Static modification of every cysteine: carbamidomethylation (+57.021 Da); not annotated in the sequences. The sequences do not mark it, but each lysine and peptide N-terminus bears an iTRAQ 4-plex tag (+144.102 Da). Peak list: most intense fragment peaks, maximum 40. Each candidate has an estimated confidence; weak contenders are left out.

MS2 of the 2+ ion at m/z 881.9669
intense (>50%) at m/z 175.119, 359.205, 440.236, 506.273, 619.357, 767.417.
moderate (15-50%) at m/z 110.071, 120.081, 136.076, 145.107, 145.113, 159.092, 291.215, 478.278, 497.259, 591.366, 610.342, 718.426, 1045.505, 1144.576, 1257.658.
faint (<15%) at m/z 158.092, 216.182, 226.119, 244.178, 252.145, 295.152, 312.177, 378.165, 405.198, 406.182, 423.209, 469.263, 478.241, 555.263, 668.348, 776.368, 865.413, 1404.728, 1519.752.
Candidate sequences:
1) VDFLVYDVLDQHR: confident, 99%
Calculated monoisotopic mass: 1761.9172 Da; Explained intensity: 81%; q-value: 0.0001; Measured neutral mass: 1761.919 Da; Termini: one end was not made by the enzyme
Fragment annotation: 110.071: H immonium, 120.081: F immonium, 136.076: Y immonium, 158.092: y(1)-NH3, 175.119: y(1), 216.182: a(1), 244.178: b(1), 295.152: y(2)-NH3, 312.177: y(2), 359.205: b(2), 378.165: internal-VYD, 423.209: y(3)-NH3, 440.236: y(3), 478.278: a(3), 506.273: b(3), 555.263: y(4), 591.366: a(4), 619.357: b(4), 668.348: y(5), 718.426: b(5), 767.417: y(6), 865.413: y(7)-NH3, 1045.505: y(8), 1144.576: y(9), 1257.658: y(10), 1404.728: y(11), 1519.752: y(12)

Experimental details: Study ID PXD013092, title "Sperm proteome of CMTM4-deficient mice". The sample analysed here came from Mus musculus. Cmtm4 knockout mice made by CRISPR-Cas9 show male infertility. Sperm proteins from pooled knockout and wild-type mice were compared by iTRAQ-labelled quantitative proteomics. Conditions of this sample: material: sperm; itraq mix: Cmtm4 knockout and wild type. Protein cleavage by trypsin. Note that the instrument was Q Exactive.